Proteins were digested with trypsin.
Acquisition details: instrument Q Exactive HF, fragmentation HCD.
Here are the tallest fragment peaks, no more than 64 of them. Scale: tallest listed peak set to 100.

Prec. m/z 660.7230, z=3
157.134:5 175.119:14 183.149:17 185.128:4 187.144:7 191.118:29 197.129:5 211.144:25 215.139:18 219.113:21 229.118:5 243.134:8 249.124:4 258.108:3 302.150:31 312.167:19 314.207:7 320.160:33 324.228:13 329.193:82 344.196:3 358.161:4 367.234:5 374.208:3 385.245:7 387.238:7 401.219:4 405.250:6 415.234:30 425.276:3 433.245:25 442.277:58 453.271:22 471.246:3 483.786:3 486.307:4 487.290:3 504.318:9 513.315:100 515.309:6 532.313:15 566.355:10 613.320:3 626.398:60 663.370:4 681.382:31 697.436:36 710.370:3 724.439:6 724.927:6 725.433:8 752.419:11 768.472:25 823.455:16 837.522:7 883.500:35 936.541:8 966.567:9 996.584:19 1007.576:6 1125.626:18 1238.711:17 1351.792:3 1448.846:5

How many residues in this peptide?
19 residues long.

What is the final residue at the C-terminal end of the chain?
Residue: arginine (R).

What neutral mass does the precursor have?
1979.147 Da; that is (m/z − 1.00728) times 3.

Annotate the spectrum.
175.12 -> y1 | 329.19 -> y3 | 442.28 -> y4 | 513.32 -> y5 | 626.40 -> y6 | 697.44 -> y7 | 768.47 -> y8 | 883.50 -> y9 | 996.58 -> y10 | 1125.63 -> y11 | 1238.71 -> y12 | 1351.79 -> y13 | 1448.85 -> y14 | 724.93 -> y14^2 | 219.11 -> b2 | 320.16 -> b3 | 433.25 -> b4 | 532.31 -> b5 | 312.17 -> y3-17 | 302.15 -> b3-18 | 415.23 -> b4-18 | 724.44 -> b7-18 | 837.52 -> b8-18 | 966.57 -> b9-18 | 191.12 -> a2 | 405.25 -> a4 | 504.32 -> a5 | 157.13 -> int AL-28 | 183.15 -> int PL-28 | 185.13 -> int AL | 187.14 -> int TL-28 | 197.13 -> int VP | 211.14 -> int PL | 215.14 -> int TL | 229.12 -> int LD | 243.13 -> int LE | 249.12 -> int FT | 258.11 -> int DAA | 314.21 -> int TLV | 324.23 -> int PLL | 358.16 -> int ELD | 453.27 -> int PLLE | 471.25 -> int LELD | 566.36 -> int PLLEL | 681.38 -> int PLLELD | 725.43 -> y14^2 13C

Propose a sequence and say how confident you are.
AFTLVPLLELDAALAIPGR [0.99]

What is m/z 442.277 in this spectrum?
The ion y4 gives the peak at m/z 442.277; it corresponds to the last 4 residues (IPGR), charge 1+.

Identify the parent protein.
2-amino-4-hydroxy-6-hydroxymethyldihydropteridine pyrophosphokinase (folK, Q0K764), residues 121 to 139.

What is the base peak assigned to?
m/z 513.315: y5, the last 5 residues (AIPGR), charge 1+.

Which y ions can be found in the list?
y1, y3, y4, y5, y6, y7, y8, y9, y10, y11, y12, y13 and y14.